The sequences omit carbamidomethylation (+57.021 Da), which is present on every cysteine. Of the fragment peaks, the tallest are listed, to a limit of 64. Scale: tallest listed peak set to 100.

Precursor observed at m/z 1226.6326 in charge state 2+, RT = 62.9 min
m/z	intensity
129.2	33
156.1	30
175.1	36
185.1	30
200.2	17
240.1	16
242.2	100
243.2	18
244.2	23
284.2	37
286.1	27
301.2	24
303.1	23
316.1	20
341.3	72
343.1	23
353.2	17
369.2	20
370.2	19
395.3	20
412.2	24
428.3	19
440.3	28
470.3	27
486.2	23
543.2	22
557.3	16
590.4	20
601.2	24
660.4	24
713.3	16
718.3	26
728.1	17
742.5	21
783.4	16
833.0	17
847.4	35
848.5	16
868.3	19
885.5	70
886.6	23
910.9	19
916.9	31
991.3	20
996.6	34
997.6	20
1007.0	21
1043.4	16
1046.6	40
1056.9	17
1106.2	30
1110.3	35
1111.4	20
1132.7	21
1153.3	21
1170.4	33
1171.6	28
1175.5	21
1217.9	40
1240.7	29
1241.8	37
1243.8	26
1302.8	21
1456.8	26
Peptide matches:
  LQVVAGDKGQPNLGLDEQTWQR (firm)
Modifications: none; Formula: C106H170N32O35; Precursor error: +0.0 ppm; Matched intensity: 43%; Bond coverage: 12 of 21; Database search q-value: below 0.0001; Organism: Mycolicibacterium smegmatis; Precursor neutral mass: 2451.251 Da; Order not fixed by the main ion series: A5-D7, K8-Q10, P11-L13, G14-D16, T19-W20
Ion assignments:
175.1	y(1)
242.2	b(2)
286.1	y(2)-NH3
303.1	y(2)
341.3	b(3)
412.2	a(4)
440.3	b(4)
590.4	y(4)
718.3	y(5)
783.4	a(8)
847.4	y(6)
848.5	y(6) isotope
885.5	y(15)++
996.6	b(10)
997.6	b(10) isotope
1007.0	y(18)++
1106.2	y(20)++
1132.7	y(9)
1170.4	y(21)++
1217.9	p-H2O++
1302.8	b(13)-H2O
1456.8	y(12)

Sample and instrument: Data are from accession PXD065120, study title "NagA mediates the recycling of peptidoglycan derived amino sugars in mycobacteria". The sample was prepared from Mycolicibacterium smegmatis. Recorded for this sample: material: whole cells; medium: Middlebrook 7H9; time: mid-exponential phase (OD600 0.8); genotype: wild type. Digestion of the proteins employed trypsin. Data were collected on Orbitrap Fusion. Fragments were measured at unit resolution, so match them within 0.5 m/z.